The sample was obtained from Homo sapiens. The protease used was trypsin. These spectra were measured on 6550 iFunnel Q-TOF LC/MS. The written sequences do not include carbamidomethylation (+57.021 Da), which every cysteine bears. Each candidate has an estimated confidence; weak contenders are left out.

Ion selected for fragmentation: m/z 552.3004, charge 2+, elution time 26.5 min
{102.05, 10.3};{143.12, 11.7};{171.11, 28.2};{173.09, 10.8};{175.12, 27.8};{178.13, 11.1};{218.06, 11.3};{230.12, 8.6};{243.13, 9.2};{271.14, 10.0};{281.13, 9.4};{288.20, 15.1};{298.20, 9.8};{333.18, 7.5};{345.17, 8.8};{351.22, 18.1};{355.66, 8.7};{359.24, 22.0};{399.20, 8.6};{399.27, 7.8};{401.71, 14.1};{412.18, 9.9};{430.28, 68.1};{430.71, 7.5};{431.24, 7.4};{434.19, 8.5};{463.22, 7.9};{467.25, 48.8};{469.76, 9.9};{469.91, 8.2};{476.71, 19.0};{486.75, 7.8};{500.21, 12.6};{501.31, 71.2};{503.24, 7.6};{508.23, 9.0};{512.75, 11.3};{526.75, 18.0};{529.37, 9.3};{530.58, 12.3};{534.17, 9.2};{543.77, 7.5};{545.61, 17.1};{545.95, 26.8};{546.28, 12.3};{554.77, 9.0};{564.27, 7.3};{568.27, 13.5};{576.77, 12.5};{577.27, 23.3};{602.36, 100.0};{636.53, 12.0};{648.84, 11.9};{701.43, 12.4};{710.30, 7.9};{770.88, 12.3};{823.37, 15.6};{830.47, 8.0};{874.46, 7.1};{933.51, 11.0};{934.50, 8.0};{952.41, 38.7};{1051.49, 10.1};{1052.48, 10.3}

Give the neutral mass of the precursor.
1102.586 Da, obtained as 2 × (m/z − 1.00728).

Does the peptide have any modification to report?
None.

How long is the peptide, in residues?
Number of residues: 10.

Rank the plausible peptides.
CLEVTAAALR
Confidence in the match: 99%

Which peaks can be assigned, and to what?
602.36 y(6), 501.31 y(5), 430.28 y(4), 175.12 y(1), 359.24 y(3), 351.22 y(7)^2, 288.20 y(2), 701.43 y(7), 102.05 imm. E, 830.47 y(8)

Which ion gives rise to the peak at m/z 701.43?
mz=701.43; ion=y(7); description=the last 7 residues (VTAAALR), charge 1+